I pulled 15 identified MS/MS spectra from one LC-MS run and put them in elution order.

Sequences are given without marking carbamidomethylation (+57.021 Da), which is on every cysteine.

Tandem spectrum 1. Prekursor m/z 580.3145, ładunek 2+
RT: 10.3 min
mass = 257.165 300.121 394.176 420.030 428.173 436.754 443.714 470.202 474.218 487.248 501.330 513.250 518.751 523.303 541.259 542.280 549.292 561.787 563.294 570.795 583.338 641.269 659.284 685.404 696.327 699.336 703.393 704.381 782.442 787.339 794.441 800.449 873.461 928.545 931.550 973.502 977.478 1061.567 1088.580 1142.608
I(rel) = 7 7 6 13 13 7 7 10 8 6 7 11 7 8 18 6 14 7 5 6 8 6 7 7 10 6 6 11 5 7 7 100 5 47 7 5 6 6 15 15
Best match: ACKPSDQILK (fairly confident)
Formula: C49H86N14O16S
Matched intensity: 50%
Bond coverage: 6 of 9
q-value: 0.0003
Ions assigned: 501.33 y4, 703.39 y6, 800.45 y7, 928.55 y8, 1088.58 y9, 659.28 b6, 787.34 b7, 394.18 b7++, 782.44 y7-H2O, 641.27 b6-H2O, 300.12 int PSD, 541.26 int PSDQI

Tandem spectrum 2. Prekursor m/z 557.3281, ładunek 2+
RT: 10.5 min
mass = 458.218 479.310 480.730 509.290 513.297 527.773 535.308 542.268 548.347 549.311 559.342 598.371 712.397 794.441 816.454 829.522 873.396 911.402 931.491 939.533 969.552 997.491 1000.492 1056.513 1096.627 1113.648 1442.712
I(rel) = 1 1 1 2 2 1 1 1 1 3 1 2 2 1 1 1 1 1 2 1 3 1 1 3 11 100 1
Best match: RTVQLNVQR (fairly confident)
Formula: C46H84N18O14
Matched intensity: 71%
Bond coverage: 3 of 8
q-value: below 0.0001
Ions assigned: 598.37 b5, 712.40 b6, 939.53 b8, 794.44 b7-NH3, 1113.65 precursor

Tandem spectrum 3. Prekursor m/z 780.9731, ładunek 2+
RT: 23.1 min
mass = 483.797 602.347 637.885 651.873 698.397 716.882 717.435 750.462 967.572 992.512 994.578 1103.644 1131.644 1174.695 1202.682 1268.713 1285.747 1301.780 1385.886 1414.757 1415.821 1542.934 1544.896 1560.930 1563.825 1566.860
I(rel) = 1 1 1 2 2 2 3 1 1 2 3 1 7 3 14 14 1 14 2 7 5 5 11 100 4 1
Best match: QVRPIVGPFHAVLK (fairly confident)
Formula: C74H121N21O16
Matched intensity: 61%
Bond coverage: 5 of 13
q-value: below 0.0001
Ions assigned: 967.57 y9, 750.46 b7, 994.58 b9, 1131.64 b10, 1202.68 b11, 1103.64 a10, 1560.93 precursor

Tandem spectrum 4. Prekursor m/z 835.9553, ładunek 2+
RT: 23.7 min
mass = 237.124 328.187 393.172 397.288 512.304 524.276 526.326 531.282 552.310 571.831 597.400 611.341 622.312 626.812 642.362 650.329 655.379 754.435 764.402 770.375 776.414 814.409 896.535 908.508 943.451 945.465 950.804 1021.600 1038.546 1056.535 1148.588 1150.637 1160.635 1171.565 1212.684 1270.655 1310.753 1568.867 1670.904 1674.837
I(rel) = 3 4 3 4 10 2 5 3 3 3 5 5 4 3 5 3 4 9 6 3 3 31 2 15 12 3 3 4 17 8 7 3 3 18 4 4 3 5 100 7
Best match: GSTFKEIPVTVYTTK (fairly confident)
Formula: C77H123N17O24
Matched intensity: 39%
Bond coverage: 5 of 14
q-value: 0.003
Ions assigned: 611.34 y5, 908.51 y8, 1021.60 y9, 1150.64 y10, 393.17 b4, 1670.90 precursor

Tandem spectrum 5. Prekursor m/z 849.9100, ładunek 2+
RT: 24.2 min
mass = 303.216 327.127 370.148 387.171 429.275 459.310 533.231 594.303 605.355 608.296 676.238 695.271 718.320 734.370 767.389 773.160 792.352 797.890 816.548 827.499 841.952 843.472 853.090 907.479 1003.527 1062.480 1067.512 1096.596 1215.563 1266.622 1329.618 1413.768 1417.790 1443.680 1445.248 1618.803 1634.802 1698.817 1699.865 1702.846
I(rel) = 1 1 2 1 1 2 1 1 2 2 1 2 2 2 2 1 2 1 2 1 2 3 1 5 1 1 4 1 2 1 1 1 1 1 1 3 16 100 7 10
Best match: VGVNDFCPM(+15.99)GFGVKR (fairly confident)
Formula: C74H115N21O21S2
Matched intensity: 60%
Bond coverage: 6 of 14
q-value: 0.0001
Ions assigned: 303.22 y2, 459.31 y4, 907.48 y8, 1067.51 y9, 1329.62 y11, 1443.68 y12, 792.35 b7, 1003.53 y9-CH4SO, 1698.82 precursor

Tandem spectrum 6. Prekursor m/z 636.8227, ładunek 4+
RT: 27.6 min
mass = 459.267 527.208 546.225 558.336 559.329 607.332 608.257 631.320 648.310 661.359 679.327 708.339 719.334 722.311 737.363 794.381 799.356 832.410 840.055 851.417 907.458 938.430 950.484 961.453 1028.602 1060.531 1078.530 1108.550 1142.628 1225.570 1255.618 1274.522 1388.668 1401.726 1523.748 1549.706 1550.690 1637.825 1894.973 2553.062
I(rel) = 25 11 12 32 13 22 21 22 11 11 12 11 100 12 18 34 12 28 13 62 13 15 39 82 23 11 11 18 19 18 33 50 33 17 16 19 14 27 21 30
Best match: TRPEFYLNSYMNKQDVVNAVR (fairly confident)
Formula: C112H174N32O34S
Matched intensity: 23%
Bond coverage: 9 of 20
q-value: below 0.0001
Ions assigned: 459.27 y4, 558.34 y5, 1028.60 y9, 1142.63 y10, 1523.75 y13, 1637.83 y14, 631.32 b5, 794.38 b6, 907.46 b7, 1108.55 b9

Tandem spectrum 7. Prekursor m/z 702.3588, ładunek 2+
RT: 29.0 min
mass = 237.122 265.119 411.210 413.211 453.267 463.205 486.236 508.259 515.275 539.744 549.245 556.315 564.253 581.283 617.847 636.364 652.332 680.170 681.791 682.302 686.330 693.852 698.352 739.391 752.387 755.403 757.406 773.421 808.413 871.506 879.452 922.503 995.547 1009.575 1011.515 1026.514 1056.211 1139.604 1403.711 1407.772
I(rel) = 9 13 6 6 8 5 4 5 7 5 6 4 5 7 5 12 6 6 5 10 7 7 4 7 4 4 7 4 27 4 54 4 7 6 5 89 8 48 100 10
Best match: TYIFAGDKFWR (confident)
Formula: C69H94N16O16
Matched intensity: 66%
Bond coverage: 5 of 10
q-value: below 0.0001
Ions assigned: 636.36 y4, 808.41 y6, 879.45 y7, 1026.51 y8, 1139.60 y9, 265.12 b2, 237.12 a2, 693.85 precursor-NH3++, 1403.71 precursor

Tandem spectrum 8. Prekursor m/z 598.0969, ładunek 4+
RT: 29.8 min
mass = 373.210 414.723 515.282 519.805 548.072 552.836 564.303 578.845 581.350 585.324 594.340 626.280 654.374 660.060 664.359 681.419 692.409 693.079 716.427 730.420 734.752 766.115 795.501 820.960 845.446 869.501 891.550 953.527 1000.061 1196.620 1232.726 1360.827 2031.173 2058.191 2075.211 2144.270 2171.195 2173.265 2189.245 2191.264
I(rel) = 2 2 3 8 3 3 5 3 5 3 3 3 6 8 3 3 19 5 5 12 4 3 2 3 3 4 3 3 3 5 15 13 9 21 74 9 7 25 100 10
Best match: SLNPNRVTFKANRPFLVFIR (fairly confident)
Formula: C111H177N33O26
Matched intensity: 67%
Bond coverage: 7 of 19
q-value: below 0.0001
Ions assigned: 891.55 y7, 581.35 y9++, 1232.73 y10, 1360.83 y11, 660.06 y16+++, 2075.21 y17, 692.41 y17+++, 2189.25 y18, 730.42 y18+++, 548.07 y18++++, 515.28 b9++, 2058.19 y17-NH3, 664.36 b6-H2O

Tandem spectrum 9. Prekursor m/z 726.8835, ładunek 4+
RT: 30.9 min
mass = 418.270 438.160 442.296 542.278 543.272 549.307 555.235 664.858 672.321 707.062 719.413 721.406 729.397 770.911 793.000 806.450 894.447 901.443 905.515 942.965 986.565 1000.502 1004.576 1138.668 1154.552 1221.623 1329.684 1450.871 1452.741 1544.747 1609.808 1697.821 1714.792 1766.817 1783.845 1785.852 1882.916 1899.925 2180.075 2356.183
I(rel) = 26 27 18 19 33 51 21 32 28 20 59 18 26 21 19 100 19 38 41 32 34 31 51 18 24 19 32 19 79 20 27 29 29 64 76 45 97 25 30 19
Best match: EKTGPM(+15.99)KEINLAPDSSSVVVSGLMVATK (fairly confident)
Formula: C124H214N32O43S2
Matched intensity: 52%
Bond coverage: 9 of 27
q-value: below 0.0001
Ions assigned: 418.27 y4, 549.31 y5, 719.41 y7, 806.45 y8, 905.52 y9, 1004.58 y10, 664.86 b12++, 543.27 b15+++, 901.44 b17++, 1000.50 b19++, 2356.18 b23, 986.57 y10-H2O, 1609.81 b15-H2O, 1697.82 b16-NH3, 1783.85 b17-H2O, 1882.92 b18-H2O

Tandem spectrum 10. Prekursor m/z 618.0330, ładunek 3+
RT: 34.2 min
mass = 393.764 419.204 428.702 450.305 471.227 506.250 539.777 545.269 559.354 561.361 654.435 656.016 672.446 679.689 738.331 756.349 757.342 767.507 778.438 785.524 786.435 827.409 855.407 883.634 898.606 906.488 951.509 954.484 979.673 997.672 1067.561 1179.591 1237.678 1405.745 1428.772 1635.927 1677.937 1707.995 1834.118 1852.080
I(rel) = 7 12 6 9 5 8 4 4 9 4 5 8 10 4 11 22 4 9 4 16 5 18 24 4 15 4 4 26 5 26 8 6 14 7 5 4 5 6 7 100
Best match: (+42.01)-M(+15.99)LPPWTLGLLLLATVR (fairly confident)
Formula: C88H146N20O21S
Matched intensity: 45%
Bond coverage: 5 of 15
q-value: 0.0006
Ions assigned: 559.35 y5, 672.45 y6, 785.52 y7, 898.61 y8, 954.48 b8, 1067.56 b9, 1677.94 b15, 654.44 y6-H2O, 767.51 y7-H2O, 1852.08 precursor

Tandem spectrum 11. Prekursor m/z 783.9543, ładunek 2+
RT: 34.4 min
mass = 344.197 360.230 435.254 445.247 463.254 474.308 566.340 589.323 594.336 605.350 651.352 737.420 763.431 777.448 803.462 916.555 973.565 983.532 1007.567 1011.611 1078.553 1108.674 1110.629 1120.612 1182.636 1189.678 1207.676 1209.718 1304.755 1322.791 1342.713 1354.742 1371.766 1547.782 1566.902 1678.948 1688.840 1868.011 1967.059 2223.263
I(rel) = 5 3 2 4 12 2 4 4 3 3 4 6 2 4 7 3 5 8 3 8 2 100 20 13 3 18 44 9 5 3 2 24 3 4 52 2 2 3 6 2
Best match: IVFPHGITLDLVSR (confident)
Formula: C73H119N19O19
Matched intensity: 48%
Bond coverage: 8 of 13
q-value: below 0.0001
Ions assigned: 474.31 y4, 589.32 y5, 803.46 y7, 916.56 y8, 973.57 y9, 1110.63 y10, 1207.68 y11, 1354.74 y12, 360.23 b3, 594.34 b5, 651.35 b6, 344.20 y3-NH3, 1189.68 y11-H2O, 566.34 a5, 1566.90 precursor

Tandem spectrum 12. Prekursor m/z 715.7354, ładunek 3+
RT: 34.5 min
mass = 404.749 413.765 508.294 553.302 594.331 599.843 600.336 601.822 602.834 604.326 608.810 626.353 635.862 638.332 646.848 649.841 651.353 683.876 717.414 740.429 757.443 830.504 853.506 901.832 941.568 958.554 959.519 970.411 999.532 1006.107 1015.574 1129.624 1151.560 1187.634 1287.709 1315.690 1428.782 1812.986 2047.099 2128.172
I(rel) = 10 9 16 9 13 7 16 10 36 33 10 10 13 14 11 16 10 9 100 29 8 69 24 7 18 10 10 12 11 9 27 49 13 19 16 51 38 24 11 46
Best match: VKVGLNELYNGQILETIGGK (fairly confident)
Formula: C96H161N25O30
Matched intensity: 65%
Bond coverage: 9 of 19
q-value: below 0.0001
Ions assigned: 604.33 y6, 717.41 y7, 830.50 y8, 958.55 y9, 1015.57 y10, 508.29 y10++, 1129.62 y11, 646.85 y12++, 959.52 y18++, 740.43 b7, 853.51 b8, 1187.63 b11, 594.33 b11++, 1315.69 b12, 1428.78 b13, 638.33 y12-NH3++, 999.53 b9-NH3, 649.84 b12-NH3++, 1287.71 a12

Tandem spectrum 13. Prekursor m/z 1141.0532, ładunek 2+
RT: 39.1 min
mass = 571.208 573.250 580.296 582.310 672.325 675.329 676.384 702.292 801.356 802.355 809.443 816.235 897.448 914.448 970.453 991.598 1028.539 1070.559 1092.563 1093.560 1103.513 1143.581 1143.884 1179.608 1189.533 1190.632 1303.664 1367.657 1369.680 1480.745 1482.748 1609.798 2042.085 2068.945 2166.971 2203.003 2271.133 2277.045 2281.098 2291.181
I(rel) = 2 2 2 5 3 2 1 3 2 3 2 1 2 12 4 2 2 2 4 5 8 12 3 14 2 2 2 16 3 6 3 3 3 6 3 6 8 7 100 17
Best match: IVEGSDAEIGMSPWQVM(+15.99)LFR (fairly confident)
Formula: C101H157N25O31S2
Matched intensity: 66%
Bond coverage: 9 of 19
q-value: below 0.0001
Ions assigned: 582.31 y4, 809.44 y6, 1092.56 y8, 1179.61 y9, 1367.66 y11, 1480.75 y12, 1609.80 y13, 970.45 y17++, 2068.95 y18, 672.33 b7, 801.36 b8, 914.45 b9, 1189.53 b12, 1303.66 y11-CH4SO, 675.33 y11-H2O++, 2281.10 precursor, 1093.56 y8 M+1

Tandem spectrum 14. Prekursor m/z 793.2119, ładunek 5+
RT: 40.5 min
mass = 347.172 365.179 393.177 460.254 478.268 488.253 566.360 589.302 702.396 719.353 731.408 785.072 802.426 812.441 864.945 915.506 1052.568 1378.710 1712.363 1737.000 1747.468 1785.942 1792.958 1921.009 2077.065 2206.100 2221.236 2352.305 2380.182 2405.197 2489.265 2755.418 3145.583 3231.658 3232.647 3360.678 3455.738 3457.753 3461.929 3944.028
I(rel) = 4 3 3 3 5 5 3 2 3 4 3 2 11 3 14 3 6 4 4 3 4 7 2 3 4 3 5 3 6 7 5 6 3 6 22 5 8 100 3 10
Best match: AGTYLPQSYLIHEHMVITDRIENIDHLGFFIYR (fairly confident)
Formula: C183H273N47O50S
Matched intensity: 16%
Bond coverage: 8 of 32
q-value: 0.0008
Ions assigned: 802.43 y6, 915.51 y7, 1052.57 y8, 1792.96 y14, 2489.27 y20, 2755.42 y22, 3231.66 y26, 393.18 b4, 488.25 b5-H2O

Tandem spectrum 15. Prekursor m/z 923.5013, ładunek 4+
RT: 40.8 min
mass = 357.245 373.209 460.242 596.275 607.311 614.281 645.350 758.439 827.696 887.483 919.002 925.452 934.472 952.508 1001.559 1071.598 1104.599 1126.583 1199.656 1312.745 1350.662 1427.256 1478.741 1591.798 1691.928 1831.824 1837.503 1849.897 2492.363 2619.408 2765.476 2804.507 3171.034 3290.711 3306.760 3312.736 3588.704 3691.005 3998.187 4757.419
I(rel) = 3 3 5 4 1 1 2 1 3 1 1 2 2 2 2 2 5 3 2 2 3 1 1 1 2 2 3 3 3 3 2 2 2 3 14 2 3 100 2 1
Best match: LTGIPKDLPETLNELHLDHNKIQAIELEDLLR (fairly confident)
Formula: C164H272N44O52
Matched intensity: 68%
Bond coverage: 10 of 31
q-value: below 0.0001
Ions assigned: 645.35 y5, 758.44 y6, 887.48 y7, 1071.60 y9, 1199.66 y10, 1312.75 y11, 1691.93 y14, 1427.26 y24++, 3306.76 y28, 2492.36 b22, 2804.51 b25, 3290.71 b29, 919.00 precursor-H2O++++, 3691.01 precursor

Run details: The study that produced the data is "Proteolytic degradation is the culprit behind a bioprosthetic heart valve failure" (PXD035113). organism=Homo sapiens. Enzyme used for proteolysis: trypsin. Measured on maXis.